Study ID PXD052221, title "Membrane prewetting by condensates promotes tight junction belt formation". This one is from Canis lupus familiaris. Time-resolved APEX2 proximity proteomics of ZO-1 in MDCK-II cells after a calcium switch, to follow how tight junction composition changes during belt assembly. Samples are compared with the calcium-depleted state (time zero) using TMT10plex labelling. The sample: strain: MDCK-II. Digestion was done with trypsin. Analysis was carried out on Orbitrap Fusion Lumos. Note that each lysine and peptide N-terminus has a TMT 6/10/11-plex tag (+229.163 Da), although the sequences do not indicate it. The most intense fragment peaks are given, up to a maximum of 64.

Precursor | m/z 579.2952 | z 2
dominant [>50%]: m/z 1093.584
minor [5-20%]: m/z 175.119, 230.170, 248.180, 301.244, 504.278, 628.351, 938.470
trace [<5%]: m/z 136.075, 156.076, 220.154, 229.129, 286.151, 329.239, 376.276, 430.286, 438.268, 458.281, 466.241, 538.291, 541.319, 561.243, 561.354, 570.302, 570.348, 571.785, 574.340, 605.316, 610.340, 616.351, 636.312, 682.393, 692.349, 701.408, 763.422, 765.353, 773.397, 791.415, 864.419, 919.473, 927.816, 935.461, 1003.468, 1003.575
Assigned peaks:
ion	m/z
y1	175.119
y3	466.241
b1	329.239
b2	458.281
b3	605.316
b4	692.349
y2-17	286.151
y5-64	636.312
y6-64	765.353
b3-64	541.319
b4-64	628.351
b5-64	791.415
b6-64	919.473
a1	301.244
a2	430.286
immonium Y	136.075
tag ion	230.170
Candidate sequences:
* VEM(ox)SYQR [98%]
Mods: oxidation on M3
Calculated mass: 1156.5749 Da
Precursor mass error: +0.8 ppm
Bond coverage: 5 of 6
Protein: UMP-CMP kinase 2, mitochondrial (CMPK2, A0A8P0PNN0)
Protein positions: 414-420
Observed mass: 1156.576 Da
Residues the ladder does not order: Y5-Q6